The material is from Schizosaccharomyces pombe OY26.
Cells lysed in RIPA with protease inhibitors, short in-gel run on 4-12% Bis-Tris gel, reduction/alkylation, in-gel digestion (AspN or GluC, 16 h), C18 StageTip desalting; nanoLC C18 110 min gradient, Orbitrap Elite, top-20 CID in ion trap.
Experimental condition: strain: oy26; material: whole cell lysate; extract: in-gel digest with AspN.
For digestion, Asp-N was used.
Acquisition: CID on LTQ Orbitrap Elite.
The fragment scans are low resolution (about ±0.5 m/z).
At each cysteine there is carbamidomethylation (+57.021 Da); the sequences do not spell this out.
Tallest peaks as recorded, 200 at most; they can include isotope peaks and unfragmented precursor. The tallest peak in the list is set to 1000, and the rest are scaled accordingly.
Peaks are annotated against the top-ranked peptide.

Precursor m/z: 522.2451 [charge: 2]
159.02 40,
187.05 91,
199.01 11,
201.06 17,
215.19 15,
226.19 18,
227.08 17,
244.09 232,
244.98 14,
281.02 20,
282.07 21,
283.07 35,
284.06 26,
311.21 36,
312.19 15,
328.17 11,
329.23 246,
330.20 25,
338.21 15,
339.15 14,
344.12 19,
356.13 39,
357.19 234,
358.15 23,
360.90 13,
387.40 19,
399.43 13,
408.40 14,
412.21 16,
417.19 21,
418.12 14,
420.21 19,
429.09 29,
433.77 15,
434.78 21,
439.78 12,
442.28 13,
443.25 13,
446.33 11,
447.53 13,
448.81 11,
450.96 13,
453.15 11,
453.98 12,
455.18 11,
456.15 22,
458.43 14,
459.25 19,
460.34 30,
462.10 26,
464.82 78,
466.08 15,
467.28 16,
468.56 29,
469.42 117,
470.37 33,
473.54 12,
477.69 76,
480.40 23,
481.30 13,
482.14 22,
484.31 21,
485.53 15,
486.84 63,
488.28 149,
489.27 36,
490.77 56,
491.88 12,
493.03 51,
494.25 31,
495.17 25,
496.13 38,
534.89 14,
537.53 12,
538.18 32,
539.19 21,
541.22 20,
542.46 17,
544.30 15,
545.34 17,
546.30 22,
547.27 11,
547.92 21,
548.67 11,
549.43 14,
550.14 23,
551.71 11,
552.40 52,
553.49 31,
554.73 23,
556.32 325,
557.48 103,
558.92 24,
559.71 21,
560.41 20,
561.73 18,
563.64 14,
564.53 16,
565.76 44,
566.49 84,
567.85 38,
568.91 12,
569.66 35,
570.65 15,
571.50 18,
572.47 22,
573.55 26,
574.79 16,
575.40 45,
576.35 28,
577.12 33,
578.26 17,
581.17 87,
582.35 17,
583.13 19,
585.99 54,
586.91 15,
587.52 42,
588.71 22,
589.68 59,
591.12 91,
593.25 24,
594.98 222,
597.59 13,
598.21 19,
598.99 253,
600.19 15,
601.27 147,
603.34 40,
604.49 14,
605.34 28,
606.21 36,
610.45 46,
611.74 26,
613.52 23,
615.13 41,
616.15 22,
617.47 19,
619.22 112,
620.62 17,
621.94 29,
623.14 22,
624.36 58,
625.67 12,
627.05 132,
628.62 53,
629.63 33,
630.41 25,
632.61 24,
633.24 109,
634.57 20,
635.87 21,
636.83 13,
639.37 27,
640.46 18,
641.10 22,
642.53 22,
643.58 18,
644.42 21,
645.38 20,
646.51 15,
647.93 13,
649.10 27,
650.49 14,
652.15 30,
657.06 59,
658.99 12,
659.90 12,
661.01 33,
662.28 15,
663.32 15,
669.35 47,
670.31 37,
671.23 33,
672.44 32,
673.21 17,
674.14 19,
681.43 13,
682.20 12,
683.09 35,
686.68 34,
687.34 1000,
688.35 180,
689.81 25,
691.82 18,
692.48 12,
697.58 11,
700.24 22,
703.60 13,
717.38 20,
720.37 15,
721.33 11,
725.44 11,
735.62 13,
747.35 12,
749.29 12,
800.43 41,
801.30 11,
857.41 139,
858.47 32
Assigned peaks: [(187.05, "b2"), (244.09, "b3"), (329.23, "a4"), (356.13, "y3"), (357.19, "b4"), (358.15, "b4 13C"), (488.28, "b5"), (489.27, "b5 13C"), (556.32, "y5"), (557.48, "y5 13C"), (669.35, "y6-18"), (687.34, "y6"), (688.35, "b7"), (800.43, "y7"), (801.30, "y7 13C"), (857.41, "y8"), (858.47, "y8 13C")]
Ranking:
  DAGIMSIEHA (0.99)
Modified residues: none; Formula: C43H70N12O16S; Precursor mass error: +0.3 ppm; Cleavages seen: 5 of 9; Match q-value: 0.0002; Protein: Probable T-complex protein 1 subunit beta (cct2, Q10147); Measured neutral mass: 1042.476 Da; Order not fixed by the main ion series: D1-A2, S6-I7, E8-A10